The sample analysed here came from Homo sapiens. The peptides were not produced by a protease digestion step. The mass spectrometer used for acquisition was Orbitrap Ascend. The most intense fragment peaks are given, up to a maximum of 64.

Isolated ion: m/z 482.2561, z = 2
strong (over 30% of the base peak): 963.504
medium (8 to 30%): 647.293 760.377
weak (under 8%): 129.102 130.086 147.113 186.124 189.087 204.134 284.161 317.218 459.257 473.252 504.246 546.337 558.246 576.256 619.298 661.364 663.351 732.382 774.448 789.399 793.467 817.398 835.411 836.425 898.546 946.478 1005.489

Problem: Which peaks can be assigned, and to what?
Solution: 129.102 -> y1-H2O, 130.086 -> y1-NH3, 147.113 -> y1, 186.124 -> y2-H2O, 204.134 -> y2, 317.218 -> y3, 473.252 -> prec-H2O²⁺, 558.246 -> b5-H2O, 576.256 -> b5, 619.298 -> a6, 647.293 -> b6, 732.382 -> a7, 760.377 -> b7, 789.399 -> y8-H2O, 817.398 -> b8, 963.504 -> prec

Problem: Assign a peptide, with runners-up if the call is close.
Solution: RSMNSALGK
Posterior probability: 0.99

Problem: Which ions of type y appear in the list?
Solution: y1, y2 and y3.

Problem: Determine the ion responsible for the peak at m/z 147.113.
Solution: That peak, m/z 147.113, is y1: the last residue (K), charge 1+.